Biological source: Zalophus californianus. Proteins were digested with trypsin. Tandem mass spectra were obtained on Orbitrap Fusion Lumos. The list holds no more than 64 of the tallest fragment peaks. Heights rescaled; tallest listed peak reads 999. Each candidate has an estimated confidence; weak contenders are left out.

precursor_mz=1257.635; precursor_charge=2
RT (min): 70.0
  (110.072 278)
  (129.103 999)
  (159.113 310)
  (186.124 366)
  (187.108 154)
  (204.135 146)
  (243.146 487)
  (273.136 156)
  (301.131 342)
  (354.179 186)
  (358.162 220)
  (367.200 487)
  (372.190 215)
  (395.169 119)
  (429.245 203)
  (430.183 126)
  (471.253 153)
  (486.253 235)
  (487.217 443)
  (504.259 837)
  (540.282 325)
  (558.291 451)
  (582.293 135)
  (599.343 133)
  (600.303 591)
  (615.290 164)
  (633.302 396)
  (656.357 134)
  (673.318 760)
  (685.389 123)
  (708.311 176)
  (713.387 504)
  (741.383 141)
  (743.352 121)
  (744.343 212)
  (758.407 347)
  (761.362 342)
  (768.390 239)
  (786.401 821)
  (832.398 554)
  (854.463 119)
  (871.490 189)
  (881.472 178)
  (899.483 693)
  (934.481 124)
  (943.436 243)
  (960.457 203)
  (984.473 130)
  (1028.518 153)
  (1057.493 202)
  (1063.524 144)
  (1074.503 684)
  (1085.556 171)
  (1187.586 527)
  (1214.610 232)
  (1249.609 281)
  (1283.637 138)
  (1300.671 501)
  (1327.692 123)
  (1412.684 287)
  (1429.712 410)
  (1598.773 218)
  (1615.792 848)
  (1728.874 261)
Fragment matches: 204.135 is y2, 367.200 is y3, 504.259 is y4, 633.302 is y5, 761.362 is y6, 832.398 is y7, 960.457 is y8, 1074.503 is y9, 1187.586 is y10, 1300.671 is y11, 1429.712 is y12, 1615.792 is y13, 1728.874 is y14, 187.108 is b2, 429.245 is b5, 558.291 is b6, 673.318 is b7, 786.401 is b8, 899.483 is b9, 1214.610 is b11, 1327.692 is b12, 129.103 is y1-H2O, 186.124 is y2-H2O, 615.290 is y5-H2O, 743.352 is y6-H2O, 943.436 is y8-NH3, 1283.637 is y11-NH3, 1412.684 is y12-NH3, 1598.773 is y13-NH3, 540.282 is b6-H2O, 768.390 is b8-H2O, 881.472 is b9-H2O, 159.113 is a2, 758.407 is a8, 871.490 is a9, 243.146 is int. GGK, 273.136 is int. HY-CO, 301.131 is int. HY, 358.162 is int. EDL, 372.190 is int. GGKE, 395.169 is int. QEH, 110.072 is imm. H
Ranking:
1) SVGGKEDLIWELLNQAQEHYGK | 99%
Explained intensity: 77%
Cleavages seen: 17 of 21
Source protein: Serotransferrin (LOC113916747, A0A6J2CBT6)
Residues: 280-301